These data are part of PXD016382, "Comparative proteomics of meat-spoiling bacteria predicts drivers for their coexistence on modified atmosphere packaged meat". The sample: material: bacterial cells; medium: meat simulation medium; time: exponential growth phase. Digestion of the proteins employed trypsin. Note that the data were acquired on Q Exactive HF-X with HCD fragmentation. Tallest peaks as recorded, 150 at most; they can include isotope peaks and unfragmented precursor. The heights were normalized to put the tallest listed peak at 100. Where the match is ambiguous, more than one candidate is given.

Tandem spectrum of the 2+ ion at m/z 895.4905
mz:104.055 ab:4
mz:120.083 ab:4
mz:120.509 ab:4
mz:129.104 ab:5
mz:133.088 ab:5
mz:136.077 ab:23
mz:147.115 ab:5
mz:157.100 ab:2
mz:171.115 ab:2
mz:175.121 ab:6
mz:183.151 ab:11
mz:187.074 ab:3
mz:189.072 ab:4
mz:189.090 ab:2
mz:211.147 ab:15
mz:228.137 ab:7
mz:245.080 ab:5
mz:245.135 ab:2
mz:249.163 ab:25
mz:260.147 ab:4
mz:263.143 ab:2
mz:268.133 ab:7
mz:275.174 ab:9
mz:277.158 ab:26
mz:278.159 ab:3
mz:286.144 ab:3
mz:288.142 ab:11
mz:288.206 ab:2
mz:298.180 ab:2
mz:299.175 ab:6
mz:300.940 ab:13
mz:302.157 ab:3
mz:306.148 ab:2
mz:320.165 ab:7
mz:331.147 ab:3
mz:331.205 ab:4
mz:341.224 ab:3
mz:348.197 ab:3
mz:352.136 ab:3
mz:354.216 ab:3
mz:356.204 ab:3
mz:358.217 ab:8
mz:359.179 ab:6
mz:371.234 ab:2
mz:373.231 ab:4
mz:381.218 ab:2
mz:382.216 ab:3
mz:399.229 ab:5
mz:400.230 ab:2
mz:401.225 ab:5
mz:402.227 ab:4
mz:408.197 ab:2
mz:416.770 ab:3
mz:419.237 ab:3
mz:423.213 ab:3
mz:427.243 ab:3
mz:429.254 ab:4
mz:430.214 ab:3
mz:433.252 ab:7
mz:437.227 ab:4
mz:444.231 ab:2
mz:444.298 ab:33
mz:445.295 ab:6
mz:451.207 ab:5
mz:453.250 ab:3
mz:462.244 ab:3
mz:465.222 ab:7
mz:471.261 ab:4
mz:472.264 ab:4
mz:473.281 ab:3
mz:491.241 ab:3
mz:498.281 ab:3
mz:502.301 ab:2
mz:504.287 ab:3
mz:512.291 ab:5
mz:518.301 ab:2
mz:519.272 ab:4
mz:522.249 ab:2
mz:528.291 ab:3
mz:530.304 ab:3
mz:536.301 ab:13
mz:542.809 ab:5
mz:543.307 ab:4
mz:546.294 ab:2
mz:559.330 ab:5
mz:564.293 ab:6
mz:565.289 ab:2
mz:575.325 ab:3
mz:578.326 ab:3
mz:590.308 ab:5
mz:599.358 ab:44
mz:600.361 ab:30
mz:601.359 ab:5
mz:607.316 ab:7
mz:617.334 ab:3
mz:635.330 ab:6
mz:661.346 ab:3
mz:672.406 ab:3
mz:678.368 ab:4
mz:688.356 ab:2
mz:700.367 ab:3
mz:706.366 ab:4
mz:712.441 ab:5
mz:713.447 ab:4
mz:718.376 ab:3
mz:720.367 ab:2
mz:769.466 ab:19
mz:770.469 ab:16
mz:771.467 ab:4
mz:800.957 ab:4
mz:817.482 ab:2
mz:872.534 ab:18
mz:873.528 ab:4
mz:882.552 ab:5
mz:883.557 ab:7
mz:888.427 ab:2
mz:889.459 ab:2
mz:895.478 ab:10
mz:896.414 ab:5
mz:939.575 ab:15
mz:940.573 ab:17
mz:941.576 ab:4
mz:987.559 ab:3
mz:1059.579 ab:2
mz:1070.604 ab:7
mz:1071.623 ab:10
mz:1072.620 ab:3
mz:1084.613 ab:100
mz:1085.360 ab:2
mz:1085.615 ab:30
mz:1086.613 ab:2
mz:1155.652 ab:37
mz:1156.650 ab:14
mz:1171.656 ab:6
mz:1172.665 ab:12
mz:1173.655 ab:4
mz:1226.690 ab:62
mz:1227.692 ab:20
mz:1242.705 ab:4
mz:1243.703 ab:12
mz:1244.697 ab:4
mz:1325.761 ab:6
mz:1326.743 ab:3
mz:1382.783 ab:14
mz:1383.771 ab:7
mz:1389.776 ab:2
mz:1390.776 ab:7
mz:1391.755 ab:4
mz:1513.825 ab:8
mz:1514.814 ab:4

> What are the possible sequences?
YLMGVAAPDSLIDGVIR - secure

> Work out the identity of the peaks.
104.055: imm. M
129.104: int. GV-CO
136.077: imm. Y
157.100: int. GV
171.115: int. VA
175.121: y1
189.072: int. MG
228.137: int. GVA
245.135: int. LM
249.163: a2
277.158: b2
278.159: b2 isotope
288.142: int. MGV
288.206: y2
299.175: int. GVAA
302.157: int. LMG
359.179: int. MGVA
401.225: int. LMGV
408.197: b3
437.227: a4
444.298: y4
465.222: b4
536.301: a5
542.809: y10++
543.307: y10++ isotope
559.330: y5
564.293: b5
578.326: y11++
635.330: b6
672.406: y6
678.368: a7
688.356: b7-H2O
706.366: b7
872.534: y8
987.559: y9
1084.613: y10
1085.615: y10 isotope
1086.613: y10 2nd isotope
1155.652: y11
1156.650: y11 isotope
1226.690: y12
1227.692: y12 isotope
1325.761: y13
1382.783: y14
1513.825: y15
Probably co-isolated: TSPLFATMGIGLPGGIGAK [z=2] - y1 147.115, b2 189.090, y3 275.174, b3 286.144, b4 399.229, y6 502.301, y7 599.358, b6 617.334, y8 712.441, y9 769.466, y10 882.552, y11 939.575, y14 1242.705, y15 1389.776